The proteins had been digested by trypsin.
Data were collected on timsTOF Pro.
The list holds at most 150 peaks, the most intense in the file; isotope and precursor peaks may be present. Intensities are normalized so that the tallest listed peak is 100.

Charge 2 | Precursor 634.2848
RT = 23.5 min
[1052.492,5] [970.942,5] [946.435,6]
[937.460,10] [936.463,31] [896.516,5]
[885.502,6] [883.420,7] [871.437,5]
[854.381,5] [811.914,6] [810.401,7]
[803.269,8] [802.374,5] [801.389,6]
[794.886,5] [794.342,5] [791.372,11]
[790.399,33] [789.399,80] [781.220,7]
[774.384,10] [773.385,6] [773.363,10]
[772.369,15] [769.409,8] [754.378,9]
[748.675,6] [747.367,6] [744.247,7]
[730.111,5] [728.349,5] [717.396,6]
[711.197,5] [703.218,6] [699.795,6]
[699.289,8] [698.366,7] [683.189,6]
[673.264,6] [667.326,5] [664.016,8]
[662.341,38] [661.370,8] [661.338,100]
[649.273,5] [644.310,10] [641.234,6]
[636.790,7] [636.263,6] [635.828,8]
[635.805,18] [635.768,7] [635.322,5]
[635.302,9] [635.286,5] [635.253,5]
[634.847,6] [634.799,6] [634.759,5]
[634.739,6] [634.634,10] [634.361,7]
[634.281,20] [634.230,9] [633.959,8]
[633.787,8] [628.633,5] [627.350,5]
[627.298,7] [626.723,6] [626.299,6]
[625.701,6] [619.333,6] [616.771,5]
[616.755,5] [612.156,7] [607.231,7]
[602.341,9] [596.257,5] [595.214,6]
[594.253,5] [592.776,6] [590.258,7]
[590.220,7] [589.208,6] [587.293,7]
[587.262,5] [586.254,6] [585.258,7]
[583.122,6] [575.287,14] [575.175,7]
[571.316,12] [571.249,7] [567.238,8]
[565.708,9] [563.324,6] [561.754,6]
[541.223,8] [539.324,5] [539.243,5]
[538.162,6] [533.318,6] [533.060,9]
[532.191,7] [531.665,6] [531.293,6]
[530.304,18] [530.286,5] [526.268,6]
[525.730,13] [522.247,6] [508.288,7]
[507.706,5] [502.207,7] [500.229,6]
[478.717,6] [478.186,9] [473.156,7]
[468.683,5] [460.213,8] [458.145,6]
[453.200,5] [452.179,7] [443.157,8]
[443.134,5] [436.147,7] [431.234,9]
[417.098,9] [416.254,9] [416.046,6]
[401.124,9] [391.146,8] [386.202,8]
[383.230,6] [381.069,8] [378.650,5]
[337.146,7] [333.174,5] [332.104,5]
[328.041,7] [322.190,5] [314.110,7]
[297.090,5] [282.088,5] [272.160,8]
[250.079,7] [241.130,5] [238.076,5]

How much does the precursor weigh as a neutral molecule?
1266.555 Da; that is (m/z − 1.00728) times 2.

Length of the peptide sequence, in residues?
It has 10 residues.

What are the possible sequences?
ESDFQMNQLR
Chance of being right: 0.99

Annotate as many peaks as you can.
b3 at 332.104, y3 at 416.254, int(SDFQ) at 478.186, int(QMNQ) at 502.207, y4 at 530.304, b5 at 607.231, precursor^2+ at 634.281, y5-17 at 644.310, y5 at 661.338, y5 isotope at 662.341, y6-17 at 772.369, y6 at 789.399, y6 isotope at 790.399, y7 at 936.463, y7 isotope at 937.460

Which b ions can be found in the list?
b3 and b5.

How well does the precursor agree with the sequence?
Since the calculated m/z is 634.2904, the error works out to -8.9 ppm.

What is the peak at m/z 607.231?
The peak at m/z 607.231 is assigned to b5, which represents the first 5 residues (ESDFQ), charge 1+.

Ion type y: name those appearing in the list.
y3, y4, y5, y6 and y7.